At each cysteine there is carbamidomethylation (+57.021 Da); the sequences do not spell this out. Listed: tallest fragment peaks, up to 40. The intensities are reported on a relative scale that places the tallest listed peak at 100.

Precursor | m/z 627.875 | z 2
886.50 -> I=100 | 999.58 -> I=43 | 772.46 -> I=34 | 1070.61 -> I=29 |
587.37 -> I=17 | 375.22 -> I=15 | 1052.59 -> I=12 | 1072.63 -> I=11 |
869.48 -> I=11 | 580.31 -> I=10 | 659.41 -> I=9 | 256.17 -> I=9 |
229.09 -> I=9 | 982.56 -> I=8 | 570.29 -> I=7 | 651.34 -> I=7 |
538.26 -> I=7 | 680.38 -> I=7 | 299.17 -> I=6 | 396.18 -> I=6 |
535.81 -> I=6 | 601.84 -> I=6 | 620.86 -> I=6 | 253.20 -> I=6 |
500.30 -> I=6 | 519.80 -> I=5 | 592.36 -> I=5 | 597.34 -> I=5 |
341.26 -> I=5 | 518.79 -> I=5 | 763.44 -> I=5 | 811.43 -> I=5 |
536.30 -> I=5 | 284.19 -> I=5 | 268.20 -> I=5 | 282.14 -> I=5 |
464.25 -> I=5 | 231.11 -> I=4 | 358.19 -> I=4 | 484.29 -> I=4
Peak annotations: 375.22 y3 +DLK | 587.37 y5 +LV | 772.46 y7 +NA | 886.50 y8 +N | 999.58 y9 +I | 500.30 y9++ | 1070.61 y10 +A | 535.81 y10++ | 592.36 y11++ +L | 256.17 b3 +ALA | 597.34 b6 +INN | 358.19 y3-NH3 | 869.48 y8-NH3 | 982.56 y9-NH3 | 1052.59 y10-H2O | 580.31 b6-NH3 | 651.34 b7-NH3 | 763.44 b8-H2O | 229.09 internal NN | 284.19 internal ALV
Proposed peptide: ALAINNALVDLK (confident, 99%)
Modifications: none | Formula: C56H99N15O17 | Calculated monoisotopic mass: 1253.7343 Da | Share of listed intensity explained: 74% | Source protein: RagB/SusD domain protein (Fjoh_4672, A5FAV5)

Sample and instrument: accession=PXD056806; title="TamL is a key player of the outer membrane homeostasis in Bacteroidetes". This one is from Flavobacterium johnsoniae. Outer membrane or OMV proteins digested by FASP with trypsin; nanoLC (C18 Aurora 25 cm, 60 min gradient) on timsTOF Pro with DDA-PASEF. The sample: medium: CYE medium. Proteins were proteolysed with trypsin. Instrument = timsTOF Pro.